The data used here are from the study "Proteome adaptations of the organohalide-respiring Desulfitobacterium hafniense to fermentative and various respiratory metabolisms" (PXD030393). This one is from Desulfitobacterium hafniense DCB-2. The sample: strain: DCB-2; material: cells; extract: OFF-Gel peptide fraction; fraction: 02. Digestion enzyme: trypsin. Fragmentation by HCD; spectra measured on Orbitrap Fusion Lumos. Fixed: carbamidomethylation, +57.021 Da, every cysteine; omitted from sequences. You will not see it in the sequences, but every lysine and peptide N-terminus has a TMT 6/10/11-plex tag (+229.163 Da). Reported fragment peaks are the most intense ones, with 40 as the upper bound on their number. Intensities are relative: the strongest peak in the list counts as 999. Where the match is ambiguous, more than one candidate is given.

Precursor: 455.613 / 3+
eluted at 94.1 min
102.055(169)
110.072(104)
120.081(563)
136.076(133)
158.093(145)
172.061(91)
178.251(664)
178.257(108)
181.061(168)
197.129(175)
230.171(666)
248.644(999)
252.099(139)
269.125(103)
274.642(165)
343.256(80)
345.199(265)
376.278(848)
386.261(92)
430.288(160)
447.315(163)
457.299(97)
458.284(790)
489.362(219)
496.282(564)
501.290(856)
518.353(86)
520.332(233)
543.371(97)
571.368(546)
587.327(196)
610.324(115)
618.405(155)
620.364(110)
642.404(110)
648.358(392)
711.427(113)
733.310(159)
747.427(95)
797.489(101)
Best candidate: VGDFVEIK
Posterior probability: 99%
Next best: nothing close
PTMs: only the fixed ones
Cleavages seen: 6 of 7
Residues whose order the peaks leave open: V1-G2
What each peak is: 102.06 = imm E | 120.08 = imm F | 230.17 = tag ion | 376.28 = y1 | 386.26 = b2 | 489.36 = y2 | 501.29 = b3 | 618.41 = y3 | 620.36 = a4 | 648.36 = b4 | 747.43 = b5